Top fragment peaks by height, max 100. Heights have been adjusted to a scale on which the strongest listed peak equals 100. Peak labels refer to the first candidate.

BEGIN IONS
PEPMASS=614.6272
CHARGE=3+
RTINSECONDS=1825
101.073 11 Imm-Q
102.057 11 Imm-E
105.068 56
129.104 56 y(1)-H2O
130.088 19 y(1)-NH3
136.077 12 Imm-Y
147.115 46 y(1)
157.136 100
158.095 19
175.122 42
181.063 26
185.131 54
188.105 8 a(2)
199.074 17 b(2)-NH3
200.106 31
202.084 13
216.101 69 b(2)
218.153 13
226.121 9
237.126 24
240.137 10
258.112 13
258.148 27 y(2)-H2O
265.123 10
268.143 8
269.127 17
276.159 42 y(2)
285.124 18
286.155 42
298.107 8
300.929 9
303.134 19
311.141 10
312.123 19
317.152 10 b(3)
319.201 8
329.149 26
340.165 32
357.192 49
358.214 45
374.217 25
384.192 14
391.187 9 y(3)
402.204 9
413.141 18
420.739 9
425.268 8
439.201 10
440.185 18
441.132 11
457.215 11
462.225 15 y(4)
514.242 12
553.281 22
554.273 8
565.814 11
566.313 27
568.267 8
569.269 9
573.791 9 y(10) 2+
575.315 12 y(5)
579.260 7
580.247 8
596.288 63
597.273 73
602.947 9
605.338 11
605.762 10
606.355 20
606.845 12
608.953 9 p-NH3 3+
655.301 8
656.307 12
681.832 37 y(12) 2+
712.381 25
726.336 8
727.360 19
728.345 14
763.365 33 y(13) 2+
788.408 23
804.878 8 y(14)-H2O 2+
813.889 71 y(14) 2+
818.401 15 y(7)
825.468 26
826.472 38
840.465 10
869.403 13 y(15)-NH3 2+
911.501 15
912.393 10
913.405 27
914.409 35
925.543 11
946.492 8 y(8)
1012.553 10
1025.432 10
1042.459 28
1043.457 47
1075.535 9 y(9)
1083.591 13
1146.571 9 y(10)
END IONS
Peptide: SQTYSEAEKNELADEK (near certain)
Modified residues: none; Theoretical neutral mass: 1840.8327 Da; Precursor error: +14.7 ppm; Matched intensity: 27%; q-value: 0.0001; Stretches of unproven order: S1-Q2, S5-E6, N10-E11

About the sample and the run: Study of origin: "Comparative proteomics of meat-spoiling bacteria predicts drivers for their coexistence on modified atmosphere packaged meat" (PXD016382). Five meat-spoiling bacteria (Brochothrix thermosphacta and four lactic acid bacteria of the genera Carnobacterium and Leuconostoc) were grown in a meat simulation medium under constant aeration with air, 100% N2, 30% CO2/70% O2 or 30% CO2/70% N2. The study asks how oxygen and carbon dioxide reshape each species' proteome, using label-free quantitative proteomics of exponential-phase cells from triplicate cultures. Protease used: trypsin. Mass spectrometer: Q Exactive HF-X. Fragmentation method: HCD.